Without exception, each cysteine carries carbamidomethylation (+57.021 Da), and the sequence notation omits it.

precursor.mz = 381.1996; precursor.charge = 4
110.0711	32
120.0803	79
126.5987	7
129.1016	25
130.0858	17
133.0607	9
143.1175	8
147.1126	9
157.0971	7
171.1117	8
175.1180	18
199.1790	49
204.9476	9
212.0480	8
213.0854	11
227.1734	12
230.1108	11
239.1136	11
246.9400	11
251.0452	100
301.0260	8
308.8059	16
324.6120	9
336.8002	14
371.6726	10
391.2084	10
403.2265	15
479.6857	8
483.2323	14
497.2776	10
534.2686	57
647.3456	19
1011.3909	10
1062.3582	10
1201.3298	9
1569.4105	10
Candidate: QTSPDIVFHAAAHK - 90%
Mods: none
Chemical formula: C68H104N20O20
Monoisotopic mass: 1520.7736 Da
Mass error: -2.8 ppm
Backbone bonds with an ion: 4 of 13
Measured neutral mass: 1520.769 Da
Annotation:
mz,ion
110.07,Imm-H
120.08,Imm-F
129.10,y(1)-H2O
130.09,y(1)-NH3
147.11,y(1)
213.09,b(2)-NH3
230.11,b(2)
391.21,y(7)++
497.28,y(5)

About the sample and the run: Source species: Nitrospira moscoviensis. Recorded for this sample: run type: fraction series; strain: M-1; genome: NZ_CP011801.1; material: cells; medium: NOB mineral salts medium with nitrite; setting: membrane bioreactor, steady state; extract: soluble protein fraction, high pH reversed-phase fractionated; fraction: high pH fraction 5. Enzyme: trypsin. Measurements were performed with Q Exactive as the instrument.